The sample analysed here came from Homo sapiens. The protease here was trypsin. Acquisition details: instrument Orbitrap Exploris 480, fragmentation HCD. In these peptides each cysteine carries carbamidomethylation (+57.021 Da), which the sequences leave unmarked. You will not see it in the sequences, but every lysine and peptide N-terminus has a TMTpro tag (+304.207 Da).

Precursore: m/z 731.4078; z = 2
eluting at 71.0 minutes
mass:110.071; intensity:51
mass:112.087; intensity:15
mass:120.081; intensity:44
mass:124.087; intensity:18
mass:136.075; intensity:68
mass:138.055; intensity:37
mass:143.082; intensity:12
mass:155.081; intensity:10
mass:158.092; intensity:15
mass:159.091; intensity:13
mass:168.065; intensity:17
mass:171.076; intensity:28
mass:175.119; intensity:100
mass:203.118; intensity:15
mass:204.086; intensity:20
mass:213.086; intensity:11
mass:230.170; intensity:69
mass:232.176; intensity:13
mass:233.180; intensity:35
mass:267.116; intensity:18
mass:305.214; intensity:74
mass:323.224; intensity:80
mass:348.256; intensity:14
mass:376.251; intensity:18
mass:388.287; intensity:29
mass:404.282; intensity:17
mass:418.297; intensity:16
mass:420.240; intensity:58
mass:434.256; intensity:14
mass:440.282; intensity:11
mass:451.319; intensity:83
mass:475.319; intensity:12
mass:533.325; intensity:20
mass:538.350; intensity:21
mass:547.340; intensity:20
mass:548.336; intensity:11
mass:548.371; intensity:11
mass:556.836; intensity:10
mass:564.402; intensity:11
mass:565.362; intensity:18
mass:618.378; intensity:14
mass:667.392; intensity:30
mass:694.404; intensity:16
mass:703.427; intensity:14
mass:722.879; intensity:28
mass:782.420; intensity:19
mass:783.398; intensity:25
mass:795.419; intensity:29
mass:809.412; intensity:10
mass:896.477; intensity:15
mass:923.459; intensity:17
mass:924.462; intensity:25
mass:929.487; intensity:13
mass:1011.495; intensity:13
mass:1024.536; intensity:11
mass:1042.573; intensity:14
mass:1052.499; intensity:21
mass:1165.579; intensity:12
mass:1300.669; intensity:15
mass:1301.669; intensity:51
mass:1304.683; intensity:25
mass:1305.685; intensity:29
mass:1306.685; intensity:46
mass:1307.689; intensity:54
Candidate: DIFDESK
Probability: 99%
Could also be: none found
Mods: only the fixed ones
Calculated mass: 1460.8008 Da
Mass error: +0.2 ppm
Intensity explained: 26%
Cleavages seen: 6 of 6
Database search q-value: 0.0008
Protein: Serpin B7 (SERPINB7, O75635)
Protein's organism: Homo sapiens
Neutral mass: 1460.801 Da
Order not shown by the fragments: none
Marked peaks: 451.32 y1 | 538.35 y2 | 667.39 y3 | 782.42 y4 | 929.49 y5 | 1042.57 y6 | 420.24 b1 | 533.33 b2 | 795.42 b4 | 924.46 b5 | 1011.50 b6 | 120.08 imm(F) | 305.21 intact tag